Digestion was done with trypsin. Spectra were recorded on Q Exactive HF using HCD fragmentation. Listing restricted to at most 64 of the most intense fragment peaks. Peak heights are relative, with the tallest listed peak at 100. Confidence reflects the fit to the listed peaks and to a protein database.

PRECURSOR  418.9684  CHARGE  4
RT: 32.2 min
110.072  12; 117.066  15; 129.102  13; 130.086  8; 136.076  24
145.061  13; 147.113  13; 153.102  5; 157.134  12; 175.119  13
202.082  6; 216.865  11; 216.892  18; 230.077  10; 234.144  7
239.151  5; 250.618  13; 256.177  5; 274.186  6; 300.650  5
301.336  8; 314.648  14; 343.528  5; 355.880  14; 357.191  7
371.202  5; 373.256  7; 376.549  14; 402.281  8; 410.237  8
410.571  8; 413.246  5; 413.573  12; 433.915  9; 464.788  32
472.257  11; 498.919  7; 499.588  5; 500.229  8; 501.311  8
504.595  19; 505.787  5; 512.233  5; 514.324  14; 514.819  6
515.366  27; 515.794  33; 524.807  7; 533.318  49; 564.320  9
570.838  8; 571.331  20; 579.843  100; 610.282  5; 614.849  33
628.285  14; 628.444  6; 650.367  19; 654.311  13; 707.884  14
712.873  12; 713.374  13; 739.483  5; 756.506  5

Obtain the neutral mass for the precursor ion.
The m/z less the proton mass (1.00728), all multiplied by 4, is 1671.844 Da.

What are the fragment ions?
y1 at 175.119 | y2 at 274.186 | y3 at 373.256 | y4 at 501.311 | y8²⁺ at 464.788 | y9²⁺ at 533.318 | y9³⁺ at 355.880 | y10²⁺ at 614.849 | y10³⁺ at 410.237 | y11²⁺ at 650.367 | y11³⁺ at 433.915 | y12²⁺ at 707.884 | y12³⁺ at 472.257 | b2 at 145.061 | y2-H2O at 256.177 | y9-NH3²⁺ at 524.807 | a2 at 117.066 | imm. H at 110.072 | imm. Y at 136.076 | y10³⁺+i at 410.571

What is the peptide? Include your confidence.
GSNDAYHSRAIQVVR
P(correct): 0.99

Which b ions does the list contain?
b2.